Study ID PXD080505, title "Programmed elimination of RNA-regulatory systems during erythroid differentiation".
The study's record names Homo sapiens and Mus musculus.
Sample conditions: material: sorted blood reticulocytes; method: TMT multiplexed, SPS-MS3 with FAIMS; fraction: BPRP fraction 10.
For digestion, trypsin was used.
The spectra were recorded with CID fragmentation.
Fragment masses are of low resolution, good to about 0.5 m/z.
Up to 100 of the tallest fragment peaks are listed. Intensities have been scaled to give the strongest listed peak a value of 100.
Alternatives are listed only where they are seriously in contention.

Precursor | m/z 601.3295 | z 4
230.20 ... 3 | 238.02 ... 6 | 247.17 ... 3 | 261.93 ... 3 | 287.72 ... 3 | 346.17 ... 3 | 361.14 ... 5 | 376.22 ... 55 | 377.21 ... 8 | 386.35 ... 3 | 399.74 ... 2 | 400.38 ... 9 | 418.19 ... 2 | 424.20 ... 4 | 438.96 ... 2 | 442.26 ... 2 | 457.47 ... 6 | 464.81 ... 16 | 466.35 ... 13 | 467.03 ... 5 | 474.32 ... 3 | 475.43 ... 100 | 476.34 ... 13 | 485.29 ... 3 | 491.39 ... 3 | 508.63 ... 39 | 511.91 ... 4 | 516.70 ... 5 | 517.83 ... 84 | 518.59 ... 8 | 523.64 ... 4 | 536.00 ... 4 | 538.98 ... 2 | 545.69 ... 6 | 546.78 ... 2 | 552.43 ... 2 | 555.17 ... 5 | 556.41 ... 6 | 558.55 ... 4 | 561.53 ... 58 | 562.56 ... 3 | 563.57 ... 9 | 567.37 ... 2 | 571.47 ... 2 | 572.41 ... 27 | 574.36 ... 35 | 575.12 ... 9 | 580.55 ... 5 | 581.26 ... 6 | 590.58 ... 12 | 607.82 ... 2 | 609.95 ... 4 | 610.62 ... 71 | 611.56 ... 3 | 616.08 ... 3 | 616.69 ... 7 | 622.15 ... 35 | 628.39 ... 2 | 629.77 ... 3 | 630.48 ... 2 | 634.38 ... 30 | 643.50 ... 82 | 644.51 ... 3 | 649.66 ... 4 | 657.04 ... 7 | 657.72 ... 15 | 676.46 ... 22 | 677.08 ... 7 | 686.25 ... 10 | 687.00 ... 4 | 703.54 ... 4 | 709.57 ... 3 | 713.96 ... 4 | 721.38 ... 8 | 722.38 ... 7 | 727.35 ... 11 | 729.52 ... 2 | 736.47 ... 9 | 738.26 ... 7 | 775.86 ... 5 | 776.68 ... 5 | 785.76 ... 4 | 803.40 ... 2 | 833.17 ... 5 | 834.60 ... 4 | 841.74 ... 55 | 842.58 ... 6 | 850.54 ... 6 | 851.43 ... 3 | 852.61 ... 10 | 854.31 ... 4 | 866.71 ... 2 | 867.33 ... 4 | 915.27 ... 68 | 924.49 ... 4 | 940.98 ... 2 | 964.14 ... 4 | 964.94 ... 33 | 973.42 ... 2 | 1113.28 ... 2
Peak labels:
376.22  y1
475.43  y2
574.36  y3
721.38  y4
852.61  y5
424.20  b2
400.38  b5^2+
464.81  b6^2+
508.63  b7^2+
622.15  b9^2+
657.72  b10^2+
727.35  b12^2+
841.74  b14^2+
915.27  b15^2+
964.94  b16^2+
572.41  b8^2+ or y9-17^2+
686.25  b11^2+ or y11-17^2+
377.21  y1 M+1
476.34  y2 M+1
Peptide call: [TMT6plex]-GHVFEESQVAGT[Dehydrated]PMFVVK[TMT6plex]
Conf.: 75%